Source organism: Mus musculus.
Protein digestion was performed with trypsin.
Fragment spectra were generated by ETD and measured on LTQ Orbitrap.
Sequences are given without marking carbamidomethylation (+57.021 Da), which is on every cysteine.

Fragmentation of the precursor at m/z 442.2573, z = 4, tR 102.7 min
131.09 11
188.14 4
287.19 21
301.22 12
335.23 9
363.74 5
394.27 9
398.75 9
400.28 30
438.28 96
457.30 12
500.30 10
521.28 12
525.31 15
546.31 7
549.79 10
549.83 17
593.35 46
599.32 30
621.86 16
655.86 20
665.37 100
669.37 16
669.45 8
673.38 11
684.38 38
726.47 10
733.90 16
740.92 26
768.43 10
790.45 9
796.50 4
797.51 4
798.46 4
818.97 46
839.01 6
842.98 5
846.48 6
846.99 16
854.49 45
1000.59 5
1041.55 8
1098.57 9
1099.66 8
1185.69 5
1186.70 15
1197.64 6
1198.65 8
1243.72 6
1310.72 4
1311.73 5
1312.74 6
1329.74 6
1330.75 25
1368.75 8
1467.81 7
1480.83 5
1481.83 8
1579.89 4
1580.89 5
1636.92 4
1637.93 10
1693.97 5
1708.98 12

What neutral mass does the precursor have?
1765.000 Da, the result of (m/z minus 1.00728) times 4.

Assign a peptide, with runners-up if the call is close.
IGIHSGSVLCGVLGLRK
Confidence: 0.95
Other candidates: n/a

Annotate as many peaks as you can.
z1 at 131.09, c2 at 188.14, z2 at 287.19, c3 at 301.22, z6^2 at 335.23, z7^2 at 363.74, z3 at 400.28, c4 at 438.28, z4 at 457.30, z9^2 at 500.30, c10^2 at 521.28, c5 at 525.31, c16^3 at 546.31, c11^2 at 549.79, z10^2 at 549.83, z11^2 at 593.35, c12^2 at 599.32, z12^2 at 621.86, c13^2 at 655.86, z13^2 at 665.37, c7 at 669.37, z6 at 669.45, c14^2 at 684.38, z7 at 726.47, z14^2 at 733.90, c15^2 at 740.92, c8 at 768.43, z15^2 at 790.45, c16^2 at 818.97, z9+1 at 1000.59, c10 at 1041.55, c11 at 1098.57, z10+1 at 1099.66, z11 at 1185.69, z11+1 at 1186.70, c12 at 1197.64, c12 M+1 at 1198.65, z12+1 at 1243.72, c13 at 1310.72, c13 M+1 at 1311.73, c13 M+2 at 1312.74, z13 at 1329.74, z13+1 at 1330.75, z14+1 at 1467.81, c15 at 1480.83, c15 M+1 at 1481.83, z15 at 1579.89, z15+1 at 1580.89, c16 at 1636.92

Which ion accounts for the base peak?
m/z 665.37 is due to z13^2, that is, the last 13 residues (SGSVLCGVLGLRK), charge 2+.

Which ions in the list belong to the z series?
z1, z2, z3, z4, z6, z7, z9, z10, z11, z12, z13, z14 and z15.